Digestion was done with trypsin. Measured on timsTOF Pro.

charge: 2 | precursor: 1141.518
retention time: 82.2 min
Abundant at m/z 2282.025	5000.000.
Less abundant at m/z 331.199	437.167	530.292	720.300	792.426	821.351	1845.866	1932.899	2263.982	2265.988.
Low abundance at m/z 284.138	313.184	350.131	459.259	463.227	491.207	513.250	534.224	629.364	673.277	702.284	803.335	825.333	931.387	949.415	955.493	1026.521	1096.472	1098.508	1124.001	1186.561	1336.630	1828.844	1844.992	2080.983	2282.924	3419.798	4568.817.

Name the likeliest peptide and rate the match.
SDFSPWTQYC[Carbamidomethyl]AYFVAQPSK [firm]

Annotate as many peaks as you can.
  313.184 y_3-H2O
  331.199 y_3
  350.131 b_3
  437.167 b_4
  459.259 y_4
  513.250 int(PWTQ)
  530.292 y_5
  534.224 b_5
  629.364 y_6
  702.284 b_6-H2O
  720.300 b_6
  803.335 b_7-H2O
  821.351 b_7
  931.387 b_8-H2O
  949.415 b_8
  1828.844 y_15-NH3
  1845.866 y_15
  1932.899 y_16
  2282.025 prec

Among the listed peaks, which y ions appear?
y3, y4, y5, y6, y15 and y16.

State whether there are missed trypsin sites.
Missed sites: 0.

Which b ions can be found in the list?
b3, b4, b5, b6, b7 and b8.